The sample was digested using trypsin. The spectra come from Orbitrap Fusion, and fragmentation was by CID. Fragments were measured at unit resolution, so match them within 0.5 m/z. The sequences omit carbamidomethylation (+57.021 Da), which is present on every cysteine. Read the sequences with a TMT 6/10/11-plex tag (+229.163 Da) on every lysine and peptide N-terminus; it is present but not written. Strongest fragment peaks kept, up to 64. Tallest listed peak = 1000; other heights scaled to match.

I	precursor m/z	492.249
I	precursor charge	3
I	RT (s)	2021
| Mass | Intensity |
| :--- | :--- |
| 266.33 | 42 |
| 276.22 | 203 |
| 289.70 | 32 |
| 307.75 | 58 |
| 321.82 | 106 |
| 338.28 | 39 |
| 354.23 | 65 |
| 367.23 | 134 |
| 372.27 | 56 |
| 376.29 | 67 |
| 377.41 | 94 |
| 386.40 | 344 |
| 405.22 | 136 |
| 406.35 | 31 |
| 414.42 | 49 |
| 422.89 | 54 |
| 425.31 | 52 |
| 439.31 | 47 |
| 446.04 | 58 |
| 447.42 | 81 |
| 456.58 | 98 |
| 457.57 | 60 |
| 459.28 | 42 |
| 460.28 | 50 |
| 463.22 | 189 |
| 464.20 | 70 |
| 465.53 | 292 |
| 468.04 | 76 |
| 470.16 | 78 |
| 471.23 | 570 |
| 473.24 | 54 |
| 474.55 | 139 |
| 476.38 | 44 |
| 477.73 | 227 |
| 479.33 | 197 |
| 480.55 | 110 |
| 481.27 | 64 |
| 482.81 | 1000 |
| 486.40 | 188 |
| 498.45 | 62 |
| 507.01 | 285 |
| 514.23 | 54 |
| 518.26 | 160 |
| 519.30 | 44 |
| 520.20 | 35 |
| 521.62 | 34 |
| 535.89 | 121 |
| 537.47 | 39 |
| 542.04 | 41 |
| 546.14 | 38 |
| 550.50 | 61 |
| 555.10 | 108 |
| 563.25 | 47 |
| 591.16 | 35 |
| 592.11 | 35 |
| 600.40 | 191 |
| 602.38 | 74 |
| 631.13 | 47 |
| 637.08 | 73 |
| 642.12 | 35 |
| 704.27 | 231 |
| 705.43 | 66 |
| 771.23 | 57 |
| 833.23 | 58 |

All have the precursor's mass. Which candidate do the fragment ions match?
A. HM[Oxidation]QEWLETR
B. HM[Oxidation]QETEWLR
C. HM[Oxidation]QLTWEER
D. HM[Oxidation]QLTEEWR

Candidate A.

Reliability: secure
Peak assignments: 386.40 is b4++ | 704.27 is y5 | 276.22 is y2 | 479.33 is b5++ | 600.40 is b7++ | 518.26 is y4 | 405.22 is y3 | 367.23 is b1 | 535.89 is b6++ | 555.10 is y8++ | 321.82 is b3++ | 377.41 is b4-H2O++ | 705.43 is y5 isotope | 481.27 is y7++ | 514.23 is b2 | 519.30 is y4 isotope | 406.35 is y3 isotope